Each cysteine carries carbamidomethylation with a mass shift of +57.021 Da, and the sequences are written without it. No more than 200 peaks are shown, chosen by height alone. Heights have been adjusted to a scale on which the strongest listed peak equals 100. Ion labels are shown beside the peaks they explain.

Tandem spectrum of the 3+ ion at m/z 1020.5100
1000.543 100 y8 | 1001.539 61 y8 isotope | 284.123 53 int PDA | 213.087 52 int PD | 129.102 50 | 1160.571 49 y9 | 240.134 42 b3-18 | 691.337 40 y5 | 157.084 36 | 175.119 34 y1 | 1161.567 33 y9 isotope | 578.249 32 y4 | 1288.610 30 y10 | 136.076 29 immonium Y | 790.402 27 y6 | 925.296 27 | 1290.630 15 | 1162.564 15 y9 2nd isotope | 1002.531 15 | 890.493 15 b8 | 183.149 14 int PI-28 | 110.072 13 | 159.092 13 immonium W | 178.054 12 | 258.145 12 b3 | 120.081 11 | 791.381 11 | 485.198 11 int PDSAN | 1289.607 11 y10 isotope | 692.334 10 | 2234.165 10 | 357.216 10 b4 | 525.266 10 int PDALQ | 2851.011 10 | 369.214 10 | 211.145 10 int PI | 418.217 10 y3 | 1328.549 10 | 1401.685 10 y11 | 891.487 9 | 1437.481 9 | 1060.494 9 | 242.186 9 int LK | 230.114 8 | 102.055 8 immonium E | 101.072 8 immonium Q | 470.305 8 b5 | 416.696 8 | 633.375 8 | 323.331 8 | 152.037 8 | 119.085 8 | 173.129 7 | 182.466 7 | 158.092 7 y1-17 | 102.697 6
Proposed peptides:
1. GSIVLKYEPDSANPDALQCPIVLCGWR at M+1	80%
2. GSIVLKYEPDSAN[Deamidated]PDALQCPIVLCGWR	10%
A deamidated peptide is hard to tell from a heavier isotope of the unmodified one.
Protein: RNA cytosine C(5)-methyltransferase NSUN2 (NSUN2, Q08J23)
Residues: 655-681
Species: Homo sapiens
Measured neutral mass: 3058.508 Da (M+1 peak)

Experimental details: Sample species: Homo sapiens. The sample: material: peripheral blood mononuclear cells; treatment: inflammatory stimulation plus dexamethasone; extract: cytoplasmic proteins. Proteins were subjected to digestion with trypsin. Tandem mass spectra were obtained by HCD.